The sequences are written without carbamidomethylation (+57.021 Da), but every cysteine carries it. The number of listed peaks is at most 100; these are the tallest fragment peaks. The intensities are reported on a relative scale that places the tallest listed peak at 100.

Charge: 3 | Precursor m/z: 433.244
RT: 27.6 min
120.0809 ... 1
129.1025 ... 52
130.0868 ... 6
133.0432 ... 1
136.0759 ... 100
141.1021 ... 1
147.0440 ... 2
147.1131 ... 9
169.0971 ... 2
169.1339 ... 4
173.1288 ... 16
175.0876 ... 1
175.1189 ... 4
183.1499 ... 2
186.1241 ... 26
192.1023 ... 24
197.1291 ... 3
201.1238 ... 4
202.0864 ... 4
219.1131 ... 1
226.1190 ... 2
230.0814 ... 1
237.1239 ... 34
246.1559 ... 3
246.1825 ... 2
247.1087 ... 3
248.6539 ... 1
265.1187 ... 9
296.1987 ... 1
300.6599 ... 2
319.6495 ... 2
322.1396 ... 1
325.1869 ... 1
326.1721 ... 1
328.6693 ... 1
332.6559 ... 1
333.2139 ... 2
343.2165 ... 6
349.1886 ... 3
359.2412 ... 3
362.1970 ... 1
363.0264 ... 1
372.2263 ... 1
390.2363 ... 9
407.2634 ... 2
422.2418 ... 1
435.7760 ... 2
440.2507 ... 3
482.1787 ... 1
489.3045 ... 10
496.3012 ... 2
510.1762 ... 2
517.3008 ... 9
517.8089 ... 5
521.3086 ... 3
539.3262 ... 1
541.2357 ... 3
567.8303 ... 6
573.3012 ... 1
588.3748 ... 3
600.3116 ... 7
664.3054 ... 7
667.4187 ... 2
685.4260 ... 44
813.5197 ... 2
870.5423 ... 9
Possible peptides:
* YTYGKPVVGSVK (confidence 0.99)
Mods: none; Calculated monoisotopic mass: 1296.7078 Da; Bond coverage: 11 of 11; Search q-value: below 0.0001; From protein: Alpha-2-macroglobulin (LOC127362918, A0A8P4G962); Location: 251-262; Observed mass: 1296.710 Da; Residues whose order the peaks leave open: none
Fragment annotation: [(129.1025, "y1-18"), (130.0868, "y1-17"), (136.0759, "Y immonium"), (147.1131, "y1"), (169.1339, "internal PV-28"), (186.1241, "internal GK"), (197.1291, "internal PV"), (237.1239, "a2"), (246.1825, "y2"), (247.1087, "b2-18"), (265.1187, "b2"), (296.1987, "internal PVV"), (322.1396, "internal TYG"), (333.2139, "y3"), (343.2165, "y7^2+"), (349.1886, "internal YGK"), (372.2263, "y4-18"), (390.2363, "y4"), (407.2634, "y8^2+"), (435.7760, "y9^2+"), (440.2507, "internal PVVGS"), (489.3045, "y5"), (567.8303, "y11^2+"), (588.3748, "y6"), (667.4187, "y7-18"), (685.4260, "y7"), (813.5197, "y8"), (870.5423, "y9")]

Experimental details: Species of origin: Dicentrarchus labrax. Sample conditions: material: blood serum. Cleaved with trypsin. The experiment used Orbitrap Exploris 480 as its mass spectrometer.